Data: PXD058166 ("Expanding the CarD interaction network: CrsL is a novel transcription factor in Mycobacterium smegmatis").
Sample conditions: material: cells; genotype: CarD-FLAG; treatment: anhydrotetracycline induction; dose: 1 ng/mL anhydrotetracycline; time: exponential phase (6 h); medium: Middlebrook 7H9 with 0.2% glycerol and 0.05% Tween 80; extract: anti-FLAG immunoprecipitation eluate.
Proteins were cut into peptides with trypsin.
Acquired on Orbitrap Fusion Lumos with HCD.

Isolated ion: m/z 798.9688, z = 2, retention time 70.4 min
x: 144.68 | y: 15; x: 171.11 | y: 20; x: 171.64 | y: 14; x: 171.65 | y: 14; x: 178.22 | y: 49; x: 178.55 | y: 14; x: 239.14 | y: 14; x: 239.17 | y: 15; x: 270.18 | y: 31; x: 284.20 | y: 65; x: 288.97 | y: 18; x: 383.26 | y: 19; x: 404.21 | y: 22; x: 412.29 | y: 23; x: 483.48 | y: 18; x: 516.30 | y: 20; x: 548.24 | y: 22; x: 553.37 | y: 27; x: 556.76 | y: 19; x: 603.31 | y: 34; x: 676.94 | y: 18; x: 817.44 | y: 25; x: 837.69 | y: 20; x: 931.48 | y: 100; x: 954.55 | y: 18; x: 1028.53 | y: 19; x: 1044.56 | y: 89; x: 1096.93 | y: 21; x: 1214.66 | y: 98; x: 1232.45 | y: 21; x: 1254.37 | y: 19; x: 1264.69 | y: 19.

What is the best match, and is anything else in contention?
LGLVGLINTLAQEGAK
ID confidence: 0.99
Also possible: none

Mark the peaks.
404.21 y4; 603.31 y6; 817.44 y8; 931.48 y9; 1044.56 y10; 1214.66 y12; 171.11 b2; 284.20 b3; 383.26 b4; 553.37 b6; 270.18 int. GLV